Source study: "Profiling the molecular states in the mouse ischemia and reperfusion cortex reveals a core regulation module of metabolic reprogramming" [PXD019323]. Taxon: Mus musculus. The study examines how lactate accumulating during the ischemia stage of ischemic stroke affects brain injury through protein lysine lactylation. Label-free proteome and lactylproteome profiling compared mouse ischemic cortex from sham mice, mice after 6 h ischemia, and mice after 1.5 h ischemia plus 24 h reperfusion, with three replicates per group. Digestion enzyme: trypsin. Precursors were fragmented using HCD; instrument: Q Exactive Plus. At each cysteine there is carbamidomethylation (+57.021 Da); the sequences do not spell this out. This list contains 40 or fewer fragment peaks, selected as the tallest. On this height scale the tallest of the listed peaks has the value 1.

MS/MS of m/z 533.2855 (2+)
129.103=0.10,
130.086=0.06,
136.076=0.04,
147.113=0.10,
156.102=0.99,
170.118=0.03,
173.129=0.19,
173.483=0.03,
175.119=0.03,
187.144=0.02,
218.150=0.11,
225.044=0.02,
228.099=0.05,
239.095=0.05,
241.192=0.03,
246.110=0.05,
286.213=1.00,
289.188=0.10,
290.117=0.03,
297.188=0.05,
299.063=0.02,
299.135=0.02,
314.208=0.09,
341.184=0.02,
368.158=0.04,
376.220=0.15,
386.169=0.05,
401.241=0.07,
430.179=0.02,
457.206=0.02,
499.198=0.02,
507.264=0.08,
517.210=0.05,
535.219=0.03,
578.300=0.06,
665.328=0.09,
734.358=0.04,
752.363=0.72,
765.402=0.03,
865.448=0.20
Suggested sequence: K(+72.02)LSSAMSAAK
Assignment confidence: 0.75
Next best: none
Observed mass: 1064.556 Da
Fragment matches:
129.103=0.10 [y1-18],
130.086=0.06 [y1-17],
136.076=0.04 [?],
147.113=0.10 [y1],
156.102=0.99 [?],
170.118=0.03 [?],
173.129=0.19 [a1],
173.483=0.03 [?],
175.119=0.03 [?],
187.144=0.02 [?],
218.150=0.11 [y2],
225.044=0.02 [?],
228.099=0.05 [int. SSA-18],
239.095=0.05 [?],
241.192=0.03 [?],
246.110=0.05 [int. SSA],
286.213=1.00 [a2],
289.188=0.10 [y3],
290.117=0.03 [int. SAM],
297.188=0.05 [?],
299.063=0.02 [?],
299.135=0.02 [?],
314.208=0.09 [b2],
341.184=0.02 [?],
368.158=0.04 [?],
376.220=0.15 [y4],
386.169=0.05 [?],
401.241=0.07 [b3],
430.179=0.02 [?],
457.206=0.02 [?],
499.198=0.02 [?],
507.264=0.08 [y5],
517.210=0.05 [?],
535.219=0.03 [?],
578.300=0.06 [y6],
665.328=0.09 [y7],
734.358=0.04 [y8-18],
752.363=0.72 [y8],
765.402=0.03 [?],
865.448=0.20 [y9]